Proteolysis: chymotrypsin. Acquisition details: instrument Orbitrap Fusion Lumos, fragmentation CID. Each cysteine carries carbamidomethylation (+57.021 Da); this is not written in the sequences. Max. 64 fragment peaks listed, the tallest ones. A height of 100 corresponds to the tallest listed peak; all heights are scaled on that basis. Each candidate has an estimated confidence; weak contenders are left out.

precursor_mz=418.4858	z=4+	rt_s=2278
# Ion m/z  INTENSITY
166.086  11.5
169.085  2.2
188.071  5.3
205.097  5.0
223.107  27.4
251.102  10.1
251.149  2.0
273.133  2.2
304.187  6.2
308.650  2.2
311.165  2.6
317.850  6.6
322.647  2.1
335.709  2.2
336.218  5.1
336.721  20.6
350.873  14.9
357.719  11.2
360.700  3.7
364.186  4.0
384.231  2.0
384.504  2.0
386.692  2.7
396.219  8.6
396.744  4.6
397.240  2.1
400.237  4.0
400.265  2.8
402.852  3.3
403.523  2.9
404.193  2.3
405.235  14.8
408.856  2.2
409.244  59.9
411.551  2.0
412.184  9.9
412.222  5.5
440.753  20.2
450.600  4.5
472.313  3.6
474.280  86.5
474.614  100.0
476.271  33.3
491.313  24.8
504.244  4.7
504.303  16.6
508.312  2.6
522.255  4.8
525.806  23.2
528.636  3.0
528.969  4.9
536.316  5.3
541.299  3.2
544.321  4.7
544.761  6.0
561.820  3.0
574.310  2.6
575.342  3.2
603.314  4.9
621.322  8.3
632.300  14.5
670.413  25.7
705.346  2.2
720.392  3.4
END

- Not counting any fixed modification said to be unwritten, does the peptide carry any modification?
  None to report.

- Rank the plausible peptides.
  SYASLVVAAGTKGKRY (0.99)

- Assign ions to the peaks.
  474.61 (y14+++ isotope) | 474.28 (y14+++) | 476.27 (y9++) | 223.11 (a2+) | 525.81 (y10++) | 440.75 (y8++) | 350.87 (y10+++) | 405.24 (y7++) | 251.10 (b2+) | 621.32 (b6+) | 317.85 (y9+++) | 528.97 (y15+++ isotope) | 603.31 (b6-H2O+) | 522.26 (b5+) | 504.24 (b5-H2O+) | 450.60 (y13+++) | 720.39 (b7+) | 575.34 (y11++) | 528.64 (y15+++)

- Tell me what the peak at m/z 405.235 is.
  For m/z 405.235, the assignment is y7++: the last 7 residues (GTKGKRY), charge 2+.